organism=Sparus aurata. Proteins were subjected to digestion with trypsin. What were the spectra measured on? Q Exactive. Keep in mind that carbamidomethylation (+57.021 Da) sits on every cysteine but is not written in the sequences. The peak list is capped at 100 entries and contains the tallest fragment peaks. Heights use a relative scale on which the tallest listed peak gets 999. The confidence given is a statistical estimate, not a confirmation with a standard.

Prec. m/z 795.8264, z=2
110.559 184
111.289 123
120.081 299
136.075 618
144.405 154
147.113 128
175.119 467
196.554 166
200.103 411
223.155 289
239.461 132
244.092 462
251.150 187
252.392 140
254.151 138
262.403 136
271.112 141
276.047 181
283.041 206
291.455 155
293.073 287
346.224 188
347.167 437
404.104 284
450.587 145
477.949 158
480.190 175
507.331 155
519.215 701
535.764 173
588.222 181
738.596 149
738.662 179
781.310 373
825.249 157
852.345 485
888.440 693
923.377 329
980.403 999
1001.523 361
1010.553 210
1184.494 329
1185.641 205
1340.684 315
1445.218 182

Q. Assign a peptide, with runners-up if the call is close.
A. GGEYGFGAAFDGDGDR
Reliability: 0.99

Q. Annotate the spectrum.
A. 120.081 [imm(F)], 136.075 [imm(Y)], 175.119 [y1], 200.103 [internal GAA], 244.092 [b3], 347.167 [y3], 519.215 [y5], 781.310 [y7], 852.345 [y8], 923.377 [y9], 980.403 [y10], 1184.494 [y12]

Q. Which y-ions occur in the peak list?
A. y1, y3, y5, y7, y8, y9, y10 and y12.

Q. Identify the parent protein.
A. Phosphoglucomutase 1 (efcab7, A0A671W646), residues 359 to 374 (shared; other genes: 1).

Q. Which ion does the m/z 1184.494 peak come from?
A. m/z 1184.494 = y12; the last 12 residues (GFGAAFDGDGDR), charge 1+.

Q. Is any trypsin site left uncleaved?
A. None.